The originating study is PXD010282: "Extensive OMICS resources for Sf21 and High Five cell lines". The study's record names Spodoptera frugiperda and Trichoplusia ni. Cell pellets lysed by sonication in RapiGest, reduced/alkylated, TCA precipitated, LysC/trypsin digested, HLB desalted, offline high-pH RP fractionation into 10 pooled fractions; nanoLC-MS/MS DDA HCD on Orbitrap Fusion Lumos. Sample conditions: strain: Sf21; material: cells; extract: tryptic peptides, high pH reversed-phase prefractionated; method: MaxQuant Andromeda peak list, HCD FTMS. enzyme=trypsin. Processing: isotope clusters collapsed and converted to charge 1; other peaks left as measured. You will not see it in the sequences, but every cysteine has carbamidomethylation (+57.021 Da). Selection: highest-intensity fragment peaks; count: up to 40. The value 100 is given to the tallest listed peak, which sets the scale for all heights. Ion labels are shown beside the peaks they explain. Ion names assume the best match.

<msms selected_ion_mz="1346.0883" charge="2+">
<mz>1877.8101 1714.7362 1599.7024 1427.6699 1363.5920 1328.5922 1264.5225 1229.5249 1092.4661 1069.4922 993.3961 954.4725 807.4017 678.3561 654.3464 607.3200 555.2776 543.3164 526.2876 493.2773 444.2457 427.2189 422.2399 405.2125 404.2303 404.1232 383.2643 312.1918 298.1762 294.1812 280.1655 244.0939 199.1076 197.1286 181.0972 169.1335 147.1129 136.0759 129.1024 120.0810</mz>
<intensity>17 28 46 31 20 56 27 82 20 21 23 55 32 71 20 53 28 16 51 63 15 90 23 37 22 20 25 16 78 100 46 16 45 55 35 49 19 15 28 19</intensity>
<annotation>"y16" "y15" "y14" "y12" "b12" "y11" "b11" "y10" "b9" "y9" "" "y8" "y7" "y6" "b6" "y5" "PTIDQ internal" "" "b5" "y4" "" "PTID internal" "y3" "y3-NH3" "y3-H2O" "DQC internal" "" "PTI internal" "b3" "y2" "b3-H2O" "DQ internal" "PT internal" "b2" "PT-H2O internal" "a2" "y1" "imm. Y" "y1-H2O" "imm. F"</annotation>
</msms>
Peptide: VPTIDQCYDGDVVCDFEANAQFK (99%)
Modified residues: only the fixed ones | Elemental formula: C116H171N29O41S2 | Calculated mass: 2690.1629 Da | Explained intensity: 95% | Bonds covered: 19 of 22 | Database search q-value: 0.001